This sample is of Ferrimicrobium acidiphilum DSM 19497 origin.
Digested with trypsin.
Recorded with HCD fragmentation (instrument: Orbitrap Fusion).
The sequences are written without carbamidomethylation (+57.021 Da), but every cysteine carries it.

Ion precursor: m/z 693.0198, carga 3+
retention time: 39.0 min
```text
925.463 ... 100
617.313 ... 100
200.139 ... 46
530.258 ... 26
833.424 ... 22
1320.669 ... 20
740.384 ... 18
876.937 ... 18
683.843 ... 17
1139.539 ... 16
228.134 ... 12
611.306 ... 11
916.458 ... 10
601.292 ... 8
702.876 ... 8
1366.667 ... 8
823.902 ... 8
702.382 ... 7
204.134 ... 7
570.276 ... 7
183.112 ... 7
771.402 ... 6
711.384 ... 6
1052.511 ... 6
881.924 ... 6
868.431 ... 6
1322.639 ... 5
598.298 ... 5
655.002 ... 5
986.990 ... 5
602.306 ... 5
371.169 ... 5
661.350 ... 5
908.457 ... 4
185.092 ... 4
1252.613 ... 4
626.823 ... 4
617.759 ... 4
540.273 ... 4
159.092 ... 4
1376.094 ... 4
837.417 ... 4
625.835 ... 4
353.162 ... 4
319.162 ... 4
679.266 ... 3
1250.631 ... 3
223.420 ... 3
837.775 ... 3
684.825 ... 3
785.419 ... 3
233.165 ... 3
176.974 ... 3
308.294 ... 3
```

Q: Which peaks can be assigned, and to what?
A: y2 = 204.134, y3 = 319.162, y6 = 530.258, y7 = 601.292, y9 = 771.402, y10 = 908.457, y12 = 1052.511, y13 = 1139.539, y13^2 = 570.276, y14 = 1252.613, y14^2 = 626.823, y15 = 1366.667, y15^2 = 683.843, y16^2 = 740.384, y17^2 = 833.424, y18^2 = 876.937, y19^2 = 925.463, y19^3 = 617.313, y20^3 = 655.002, b2 = 228.134, b5 = 598.298, b6 = 711.384, y18-NH3^2 = 868.431, y19-H2O^2 = 916.458, a2 = 200.139, int(PS) = 185.092, int(PSW-H2O) = 353.162, int(PSW) = 371.169, imm. W = 159.092

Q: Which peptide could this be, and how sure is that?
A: NLPSWLNISSGHGLAPGGN[+0.9840]GK
Confidence: high, 98%